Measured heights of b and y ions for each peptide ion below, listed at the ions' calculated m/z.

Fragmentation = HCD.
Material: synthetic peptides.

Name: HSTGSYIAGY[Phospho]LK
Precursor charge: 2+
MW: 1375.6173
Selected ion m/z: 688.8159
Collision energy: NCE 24
147.113 = 23 [y1]
225.098 = 91 [b2]
260.197 = 18 [y2]
326.146 = 7 [b3]
560.248 = 29 [y4]
631.285 = 45 [y5]
633.263 = 13 [b6]
744.369 = 17 [y6]
746.347 = 29 [b7]
817.384 = 22 [b8]
874.405 = 6 [b9]
994.465 = 6 [y8]
1051.486 = 40 [y9]
1117.435 = 26 [b10]
1152.534 = 100 [y10]
1230.519 = 22 [b11]
1239.566 = 67 [y11]

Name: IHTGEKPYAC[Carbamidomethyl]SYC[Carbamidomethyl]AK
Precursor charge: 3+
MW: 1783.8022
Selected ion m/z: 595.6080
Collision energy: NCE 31
147.113 = 11 [y1]
218.150 = 8 [y2]
251.150 = 100 [b2]
352.198 = 11 [b3]
378.181 = 12 [y3]
382.208 = 2 [b7++]
394.657 = 2 [y6++]
463.740 = 1 [b8++]
499.259 = 2 [b9++]
538.262 = 4 [b5]
541.244 = 7 [y4]
560.234 = 17 [y9++]
579.274 = 2 [b10++]
622.790 = 1 [b11++]
624.281 = 13 [y10++]
628.276 = 16 [y5]
666.357 = 3 [b6]
688.802 = 1 [y11++]
717.313 = 18 [y12++]
767.837 = 87 [y13++]
788.307 = 25 [y6]
836.366 = 5 [y14++]
859.344 = 30 [y7]
1022.407 = 13 [y8]
1119.460 = 60 [y9]
1247.555 = 2 [y10]

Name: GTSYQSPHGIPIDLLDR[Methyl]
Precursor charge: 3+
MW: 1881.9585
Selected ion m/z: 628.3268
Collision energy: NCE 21
159.076 = 17 [b2]
409.172 = 2 [b4]
417.246 = 2 [y3]
428.250 = 28 [y7++]
514.743 = 10 [b10++]
530.330 = 2 [y4]
537.230 = 3 [b5]
563.270 = 2 [b11++]
581.833 = 5 [y10++]
619.812 = 5 [b12++]
630.359 = 7 [y11++]
645.357 = 7 [y5]
673.875 = 22 [y12++]
737.904 = 33 [y13++]
758.441 = 2 [y6]
819.436 = 29 [y14++]
855.493 = 21 [y7]
862.952 = 100 [y15++]
1028.480 = 8 [b10]

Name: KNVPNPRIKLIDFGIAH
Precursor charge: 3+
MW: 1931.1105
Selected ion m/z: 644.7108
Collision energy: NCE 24
156.077 = 63 [y1]
227.114 = 22 [y2]
243.145 = 7 [b2]
342.214 = 22 [b3]
544.288 = 22 [y5]
637.409 = 4 [b11++]
659.315 = 4 [y6]
690.411 = 4 [y12++]
694.922 = 26 [b12++]
795.959 = 100 [y14++]
796.967 = 26 [b14++]
845.494 = 26 [y15++]
853.509 = 22 [b15++]
885.483 = 4 [y8]
889.028 = 63 [b16++]
902.515 = 56 [y16++]

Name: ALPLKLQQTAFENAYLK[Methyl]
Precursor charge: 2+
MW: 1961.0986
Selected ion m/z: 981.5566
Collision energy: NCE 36
161.128 = 26 [y1]
185.128 = 19 [b2]
274.213 = 29 [y2]
282.181 = 52 [b3]
395.265 = 7 [b4]
437.276 = 38 [y3]
508.313 = 28 [y4]
622.356 = 63 [y5]
636.444 = 35 [b6]
751.398 = 32 [y6]
764.503 = 12 [b7]
784.428 = 53 [y13++]
840.970 = 5 [y14++]
889.496 = 59 [y15++]
898.467 = 50 [y7]
969.504 = 55 [y8]
1070.552 = 78 [y9]
1198.610 = 64 [y10]
1326.669 = 81 [y11]
1439.753 = 100 [y12]
1567.848 = 19 [y13]

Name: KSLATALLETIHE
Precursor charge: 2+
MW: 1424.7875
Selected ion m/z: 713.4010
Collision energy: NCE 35
148.060 = 3 [y1]
216.134 = 8 [b2]
285.119 = 100 [y2]
329.218 = 8 [b3]
398.203 = 10 [y3]
400.255 = 10 [b4]
499.251 = 14 [y4]
501.303 = 5 [b5]
572.340 = 7 [b6]
628.294 = 10 [y5]
639.874 = 8 [b12++]
685.424 = 11 [b7]
741.378 = 12 [y6]
798.508 = 10 [b8]
854.462 = 10 [y7]
925.499 = 12 [y8]
927.551 = 7 [b9]
1026.547 = 15 [y9]
1028.599 = 10 [b10]
1097.584 = 11 [y10]
1141.683 = 8 [b11]
1210.668 = 7 [y11]
1297.700 = 8 [y12]

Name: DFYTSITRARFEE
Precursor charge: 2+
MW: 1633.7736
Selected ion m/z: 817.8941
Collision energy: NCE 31
148.060 = 6 [y1]
263.103 = 21 [b2]
404.209 = 1 [y6++]
424.171 = 3 [y3]
426.166 = 11 [b3]
511.275 = 1 [y8++]
527.214 = 4 [b4]
554.791 = 3 [y9++]
580.273 = 3 [y4]
605.315 = 4 [y10++]
606.312 = 16 [b10++]
614.246 = 2 [b5]
651.310 = 7 [y5]
679.846 = 2 [b11++]
686.846 = 9 [y11++]
744.367 = 24 [b12++]
760.381 = 100 [y12++]
984.479 = 3 [b8]
1055.516 = 1 [b9]
1209.622 = 2 [y10]

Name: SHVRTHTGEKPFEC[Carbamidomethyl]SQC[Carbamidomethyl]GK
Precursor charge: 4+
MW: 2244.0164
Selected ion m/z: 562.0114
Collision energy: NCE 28
147.113 = 4 [y1]
204.134 = 7 [y2]
225.098 = 33 [b2]
324.167 = 3 [b3]
359.691 = 15 [b6++]
364.165 = 9 [y3]
410.215 = 10 [b7++]
410.883 = 4 [b11+++]
459.906 = 4 [b12+++]
492.223 = 4 [y4]
502.920 = 13 [b13+++]
503.247 = 15 [b9++]
556.263 = 18 [b14+++]
556.729 = 19 [y9++]
567.294 = 8 [b10++]
579.255 = 11 [y5]
585.274 = 4 [b15+++]
615.821 = 3 [b11++]
620.776 = 3 [y10++]
627.960 = 7 [b16+++]
641.293 = 11 [y16+++]
674.316 = 100 [y17+++]
681.304 = 4 [b17+++]
689.355 = 4 [b12++]
713.808 = 12 [y12++]
718.374 = 9 [b6]
739.286 = 22 [y6]
753.876 = 5 [b13++]
764.332 = 25 [y13++]
868.329 = 8 [y7]
941.437 = 4 [b16++]
1015.397 = 4 [y8]
1112.450 = 10 [y9]

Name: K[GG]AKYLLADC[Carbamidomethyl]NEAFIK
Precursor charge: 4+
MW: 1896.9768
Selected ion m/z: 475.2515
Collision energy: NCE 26
147.113 = 57 [y1]
204.136 = 6 [y3++]
239.655 = 3 [y4++]
260.197 = 37 [y2]
314.182 = 7 [b2]
339.862 = 4 [b8+++]
359.716 = 17 [b5++]
407.265 = 62 [y3]
416.258 = 34 [b6++]
431.220 = 2 [b10+++]
441.213 = 3 [y7++]
442.277 = 5 [b3]
451.777 = 28 [b7++]
474.234 = 3 [b11+++]
478.302 = 100 [y4]
509.290 = 61 [b8++]
589.305 = 23 [b9++]
605.341 = 11 [b4]
607.345 = 41 [y5]
646.327 = 19 [b10++]
647.329 = 10 [y11++]
710.848 = 12 [b11++]
718.425 = 30 [b5]
721.388 = 23 [y6]
728.861 = 11 [y12++]
746.367 = 10 [b12++]
831.509 = 18 [b6]
881.419 = 4 [y7]
902.546 = 10 [b7]
1017.573 = 14 [b8]

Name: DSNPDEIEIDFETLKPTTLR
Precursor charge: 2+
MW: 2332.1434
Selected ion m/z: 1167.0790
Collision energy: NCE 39
175.119 = 27 [y1]
203.066 = 4 [b2]
288.203 = 4 [y2]
317.109 = 11 [b3]
389.251 = 11 [y3]
414.162 = 2 [b4]
490.298 = 4 [y4]
587.351 = 100 [y5]
658.231 = 13 [b6]
715.446 = 37 [y6]
771.316 = 2 [b7]
828.530 = 17 [y7]
929.578 = 41 [y8]
1058.620 = 21 [y9]
1205.689 = 56 [y10]
1320.716 = 54 [y11]
1433.800 = 28 [y12]
1562.842 = 32 [y13]
1675.927 = 12 [y14]

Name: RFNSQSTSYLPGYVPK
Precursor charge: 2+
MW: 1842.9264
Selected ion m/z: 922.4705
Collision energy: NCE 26
147.113 = 4 [y1]
244.166 = 100 [y2]
343.234 = 11 [y3]
418.220 = 3 [b3]
506.297 = 1 [y4]
592.788 = 6 [b10++]
633.310 = 2 [b5]
641.315 = 1 [b11++]
660.372 = 32 [y6]
669.826 = 6 [b12++]
670.348 = 2 [y12++]
751.357 = 15 [b13++]
773.456 = 4 [y7]
800.891 = 7 [b14++]
821.390 = 3 [b7]
849.418 = 1 [b15++]
908.422 = 4 [b8]
1071.485 = 12 [b9]
1184.569 = 64 [b10]
1338.644 = 6 [b12]
1501.707 = 10 [b13]
1600.775 = 40 [b14]

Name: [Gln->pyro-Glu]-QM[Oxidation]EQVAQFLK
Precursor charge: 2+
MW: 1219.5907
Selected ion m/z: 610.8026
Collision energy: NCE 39
147.113 = 61 [y1]
259.075 = 100 [b2]
260.197 = 38 [y2]
388.117 = 40 [b3]
407.265 = 46 [y3]
417.248 = 4 [y7++]
516.176 = 27 [b4]
535.324 = 17 [y4]
606.361 = 59 [y5]
615.244 = 12 [b5]
686.281 = 3 [b6]
705.429 = 29 [y6]
833.488 = 5 [y7]
962.531 = 6 [y8]

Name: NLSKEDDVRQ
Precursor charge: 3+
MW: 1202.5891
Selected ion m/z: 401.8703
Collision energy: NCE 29
147.076 = 10 [y1]
201.627 = 3 [y3++]
228.134 = 8 [b2]
259.140 = 2 [y4++]
303.178 = 64 [y2]
402.246 = 94 [y3]
445.222 = 36 [y7++]
488.738 = 100 [y8++]
517.273 = 26 [y4]
545.280 = 13 [y9++]
632.300 = 25 [y5]
761.342 = 58 [y6]
889.437 = 2 [y7]
976.469 = 2 [y8]